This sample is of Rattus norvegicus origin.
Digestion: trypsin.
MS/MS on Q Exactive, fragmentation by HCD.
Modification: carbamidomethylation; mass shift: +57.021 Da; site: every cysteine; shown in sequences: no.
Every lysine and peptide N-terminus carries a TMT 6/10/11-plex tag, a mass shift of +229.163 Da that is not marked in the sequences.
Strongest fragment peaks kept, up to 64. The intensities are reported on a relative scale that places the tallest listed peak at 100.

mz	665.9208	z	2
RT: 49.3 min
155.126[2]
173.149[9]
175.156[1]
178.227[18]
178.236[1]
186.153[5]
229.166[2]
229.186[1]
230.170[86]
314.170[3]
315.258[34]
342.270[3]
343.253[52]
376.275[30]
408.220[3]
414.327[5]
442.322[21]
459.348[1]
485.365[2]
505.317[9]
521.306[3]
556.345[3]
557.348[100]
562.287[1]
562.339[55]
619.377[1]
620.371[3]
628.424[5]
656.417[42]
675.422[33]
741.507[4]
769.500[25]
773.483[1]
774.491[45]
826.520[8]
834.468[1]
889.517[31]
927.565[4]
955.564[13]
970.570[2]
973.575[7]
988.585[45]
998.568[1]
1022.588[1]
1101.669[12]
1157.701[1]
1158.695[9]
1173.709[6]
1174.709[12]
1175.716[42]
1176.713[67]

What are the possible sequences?
IVDVIGEK - 99%

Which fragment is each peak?
230.17 is intact tag, 314.17 is internal-VDV, 315.26 is a(1), 343.25 is b(1), 376.28 is y(1), 414.33 is a(2), 442.32 is b(2), 505.32 is y(2), 557.35 is b(3), 562.34 is y(3), 628.42 is a(4), 656.42 is b(4), 675.42 is y(4), 741.51 is a(5), 769.50 is b(5), 774.49 is y(5), 826.52 is b(6), 889.52 is y(6), 927.57 is a(7), 955.56 is b(7), 970.57 is y(7)-18, 988.59 is y(7)

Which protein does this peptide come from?
cAMP-dependent protein kinase type II-alpha regulatory subunit (Prkar2a, P12368), residues 270 to 277.